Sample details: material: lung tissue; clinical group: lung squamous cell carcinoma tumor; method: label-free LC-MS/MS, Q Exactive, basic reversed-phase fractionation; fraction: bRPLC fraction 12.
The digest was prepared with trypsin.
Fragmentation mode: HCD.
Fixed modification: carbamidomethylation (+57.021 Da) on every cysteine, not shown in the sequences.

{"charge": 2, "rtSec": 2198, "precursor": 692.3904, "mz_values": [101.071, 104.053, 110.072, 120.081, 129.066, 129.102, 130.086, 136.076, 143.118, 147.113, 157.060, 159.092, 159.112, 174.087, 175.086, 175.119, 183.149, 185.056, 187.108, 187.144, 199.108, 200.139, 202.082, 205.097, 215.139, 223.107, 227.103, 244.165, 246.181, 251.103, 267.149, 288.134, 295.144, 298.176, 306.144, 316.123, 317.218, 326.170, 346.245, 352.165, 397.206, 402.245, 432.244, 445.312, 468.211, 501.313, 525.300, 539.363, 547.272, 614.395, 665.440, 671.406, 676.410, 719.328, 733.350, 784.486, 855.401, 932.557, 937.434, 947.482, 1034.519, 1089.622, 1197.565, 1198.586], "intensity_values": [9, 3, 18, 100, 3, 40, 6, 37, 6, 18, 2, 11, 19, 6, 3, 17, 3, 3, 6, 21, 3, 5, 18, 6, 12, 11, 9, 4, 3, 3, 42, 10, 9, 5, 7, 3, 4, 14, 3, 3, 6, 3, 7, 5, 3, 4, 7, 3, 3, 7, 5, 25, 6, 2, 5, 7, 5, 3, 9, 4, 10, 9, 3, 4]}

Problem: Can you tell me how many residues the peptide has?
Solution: Number of residues: 12.

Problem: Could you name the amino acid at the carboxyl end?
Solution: Residue: lysine (K).

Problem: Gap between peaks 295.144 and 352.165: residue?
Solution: Difference 57.021, in line with glycine (G) (residue mass 57.021).

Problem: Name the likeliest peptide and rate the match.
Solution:
1. FFGTFLPEVAKK	99%

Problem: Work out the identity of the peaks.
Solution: 120.081 = immonium F, 129.102 = y1-H2O, 130.086 = y1-NH3, 147.113 = y1, 267.149 = a2, 288.134 = int. FGT-H2O, 295.144 = b2, 306.144 = int. FGT, 326.170 = int. PEV, 346.245 = y3, 352.165 = b3, 397.206 = int. PEVA, 445.312 = y4, 525.300 = int. PEVAK, 671.406 = y6, 784.486 = y7, 1089.622 = y10

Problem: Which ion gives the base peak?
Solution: m/z 120.081 = immonium F; the immonium ion of phenylalanine.

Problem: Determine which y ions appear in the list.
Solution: y1, y3, y4, y6, y7 and y10.